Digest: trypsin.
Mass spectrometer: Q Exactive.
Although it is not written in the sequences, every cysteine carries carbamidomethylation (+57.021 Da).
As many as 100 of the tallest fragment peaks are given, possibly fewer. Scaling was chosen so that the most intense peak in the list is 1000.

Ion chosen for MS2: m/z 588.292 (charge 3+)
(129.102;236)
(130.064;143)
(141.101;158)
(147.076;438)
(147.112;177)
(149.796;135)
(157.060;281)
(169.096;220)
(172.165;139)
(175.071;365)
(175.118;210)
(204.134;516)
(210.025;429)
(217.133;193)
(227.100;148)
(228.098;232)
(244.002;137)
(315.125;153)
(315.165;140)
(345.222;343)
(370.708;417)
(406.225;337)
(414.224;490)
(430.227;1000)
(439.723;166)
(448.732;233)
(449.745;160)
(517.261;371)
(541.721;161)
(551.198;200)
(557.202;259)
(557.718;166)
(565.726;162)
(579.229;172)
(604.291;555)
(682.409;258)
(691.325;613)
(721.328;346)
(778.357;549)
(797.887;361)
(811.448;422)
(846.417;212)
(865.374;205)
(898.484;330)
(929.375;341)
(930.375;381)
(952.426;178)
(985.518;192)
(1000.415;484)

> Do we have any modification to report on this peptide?
No.

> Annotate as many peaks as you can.
y1 +K at 147.112, y2 +G at 204.134, y4 +PE at 430.227, y5 +S at 517.261, y6 +S at 604.291, y7 +S at 691.325, y8 +S at 778.357, y9 +S at 865.374, y10 +S at 952.426, y15^2 at 797.887, y16^2 +P at 846.417, b2 +AP at 169.096, b6 at 682.409, b7 +E at 811.448, b7^2 at 406.225, b8 +S at 898.484, b8^2 at 449.745, b9 +S at 985.518, y1-H2O at 129.102, y3-H2O at 315.165, a2 at 141.101, int. SS-CO at 147.076, int. SS-H2O at 157.060, int. SS at 175.071, int. PE at 227.100

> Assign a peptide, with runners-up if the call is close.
{"APIRPFESSSSSSPEGK": 0.99}

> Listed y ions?
y1, y2, y4, y5, y6, y7, y8, y9, y10, y15 and y16.

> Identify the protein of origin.
Putative mitochondrial RNA binding protein 1 (C3747_41g114, A0A2V2X038, Trypanosoma cruzi), residues 481 to 497.